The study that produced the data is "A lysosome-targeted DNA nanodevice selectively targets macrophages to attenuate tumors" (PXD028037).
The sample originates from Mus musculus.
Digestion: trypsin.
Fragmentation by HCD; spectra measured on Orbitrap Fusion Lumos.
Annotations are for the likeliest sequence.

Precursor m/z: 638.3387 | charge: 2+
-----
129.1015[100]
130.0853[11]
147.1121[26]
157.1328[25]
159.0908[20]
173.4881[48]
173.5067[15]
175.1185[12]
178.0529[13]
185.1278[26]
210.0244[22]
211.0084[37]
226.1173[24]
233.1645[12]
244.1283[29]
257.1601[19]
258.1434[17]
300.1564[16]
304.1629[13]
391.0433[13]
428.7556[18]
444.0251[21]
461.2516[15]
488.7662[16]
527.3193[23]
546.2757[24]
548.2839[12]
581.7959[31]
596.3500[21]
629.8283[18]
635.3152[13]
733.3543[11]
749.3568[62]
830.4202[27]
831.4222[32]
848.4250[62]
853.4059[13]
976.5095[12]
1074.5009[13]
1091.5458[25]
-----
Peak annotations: y1 at 147.1121, y3 at 461.2516, y4 at 548.2839, y5 at 635.3152, y6 at 749.3568, y7 at 848.4250, y8 at 976.5095, y8++ at 488.7662, y9 at 1091.5458, y9++ at 546.2757, y10++ at 581.7959, b2 at 185.1278, b3 at 300.1564, b5 at 527.3193, y1-H2O at 129.1015, y1-NH3 at 130.0853, y2-H2O at 257.1601, y2-NH3 at 258.1434, y7-H2O at 830.4202, a2 at 157.1328, prec-NH3++ at 629.8283, int DK at 244.1283, immonium W at 159.0908
Best hit: LADKVNSSWQK
Chance of being right: 0.99
Lower-ranked matches: n/a
Modified residues: none
Elemental formula: C56H90N16O18
Monoisotopic mass: 1274.6619 Da
Share of listed intensity explained: 65%
Backbone bonds with an ion: 9 of 10
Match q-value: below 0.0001
Protein match: Pyridoxal phosphate homeostasis protein (Plpbp, Q9Z2Y8)
Organism: Mus musculus